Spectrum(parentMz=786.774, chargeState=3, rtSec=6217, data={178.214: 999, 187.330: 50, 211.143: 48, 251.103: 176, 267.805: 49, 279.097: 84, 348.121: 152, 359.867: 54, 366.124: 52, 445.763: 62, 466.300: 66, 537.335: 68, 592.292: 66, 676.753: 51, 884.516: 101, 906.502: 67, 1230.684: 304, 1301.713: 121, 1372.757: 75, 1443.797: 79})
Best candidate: DYSLLPLLAAAPQVGEK[GG]IAFK
Match confidence: fairly confident
Modified residues: a diglycine remnant of ubiquitin on K17; Formula: C110H176N26O31; Bonds covered: 8 of 20
Peak identities: {"y7+": 906.50, "y10+": 1230.68, "y11+": 1301.71, "y12+": 1372.76, "y13+": 1443.80, "b2+": 279.10, "b3+": 366.12, "b5+": 592.29, "b3-H2O+": 348.12, "a2+": 251.10, "internal-LP": 211.14, "internal-PLLAA": 466.30, "internal-PLLAAA": 537.34}

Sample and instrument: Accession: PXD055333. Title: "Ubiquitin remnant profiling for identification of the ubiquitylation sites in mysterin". The sample was obtained from Homo sapiens. Sample conditions: strain: HEK293T; material: cells; genotype: mysterin RING finger mutant (H4014N) overexpression; extract: K-ε-GG ubiquitin remnant peptide enrichment. The sample was digested using trypsin. The spectra come from Orbitrap Fusion Lumos, and fragmentation was by HCD.